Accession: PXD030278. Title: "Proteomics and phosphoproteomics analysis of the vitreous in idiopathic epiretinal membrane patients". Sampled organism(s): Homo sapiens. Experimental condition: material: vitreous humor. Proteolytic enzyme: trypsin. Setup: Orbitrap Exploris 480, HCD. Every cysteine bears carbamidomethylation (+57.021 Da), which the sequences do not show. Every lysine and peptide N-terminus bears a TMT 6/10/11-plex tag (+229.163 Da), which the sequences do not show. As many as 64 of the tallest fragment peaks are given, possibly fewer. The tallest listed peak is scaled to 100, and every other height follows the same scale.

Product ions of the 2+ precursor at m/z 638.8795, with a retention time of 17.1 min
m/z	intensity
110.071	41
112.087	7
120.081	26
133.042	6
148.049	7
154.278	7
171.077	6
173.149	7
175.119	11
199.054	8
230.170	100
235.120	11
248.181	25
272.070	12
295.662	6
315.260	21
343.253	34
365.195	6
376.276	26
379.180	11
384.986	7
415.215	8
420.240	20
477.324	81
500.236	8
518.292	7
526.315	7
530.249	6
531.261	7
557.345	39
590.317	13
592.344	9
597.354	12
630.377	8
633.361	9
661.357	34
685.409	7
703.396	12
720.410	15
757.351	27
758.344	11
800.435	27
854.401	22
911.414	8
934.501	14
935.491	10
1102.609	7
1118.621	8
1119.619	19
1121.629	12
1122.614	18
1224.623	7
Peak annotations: whole tag 230.170 | a1 315.260 | b1 343.253 | y1 376.276 | y2 477.324 | b3 557.345 | b4 685.409 | y4 720.410 | b5 800.435 | y6 934.501
Sequences that fit:
1. IVDQN(deam)TK (0.98)
Chemical formula: C50[13C]8H99N11[15N]2O18
Theoretical neutral mass: 1275.7440 Da
Precursor error: +0.3 ppm
Bonds covered: 5 of 6
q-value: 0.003
Protein: Carboxypeptidase E (CPE, P16870)
Organism: Homo sapiens
Precursor neutral mass: 1275.744 Da